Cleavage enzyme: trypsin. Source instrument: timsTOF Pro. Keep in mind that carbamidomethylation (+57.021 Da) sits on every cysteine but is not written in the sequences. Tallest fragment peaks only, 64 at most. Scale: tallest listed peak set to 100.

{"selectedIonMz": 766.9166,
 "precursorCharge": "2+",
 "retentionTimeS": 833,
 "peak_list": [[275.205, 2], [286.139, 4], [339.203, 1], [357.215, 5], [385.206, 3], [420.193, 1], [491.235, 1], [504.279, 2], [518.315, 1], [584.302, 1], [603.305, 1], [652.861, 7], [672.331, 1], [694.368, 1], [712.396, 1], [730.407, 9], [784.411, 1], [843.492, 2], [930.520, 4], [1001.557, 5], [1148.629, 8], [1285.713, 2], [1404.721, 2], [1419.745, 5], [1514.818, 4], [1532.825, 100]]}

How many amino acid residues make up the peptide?
Residue count: 14.

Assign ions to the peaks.
- p, 1532.825
- y6, 730.407
- y10, 1148.629
- y12^2, 652.861
- y9, 1001.557
- y13, 1419.745
- b3, 286.139
- y8, 930.520
- b4, 385.206
- y7, 843.492
- y2, 275.205
- b7-H2O, 672.331
- y6-H2O, 712.396
- b6, 603.305
- PDKDK internal, 584.302

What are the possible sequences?
IDGVFASLPDKDKK
Chance of being right: 99%
Alternatives: none

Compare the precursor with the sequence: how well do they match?
The calculated m/z is 766.9196, so the error is -3.9 ppm.

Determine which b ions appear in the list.
b3, b4 and b6.

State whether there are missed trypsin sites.
Total missed: 2 (after K11 and K13).

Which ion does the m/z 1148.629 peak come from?
Ion: y10. m/z: 1148.629. Corresponds to the last 10 residues (FASLPDKDKK), charge 1+.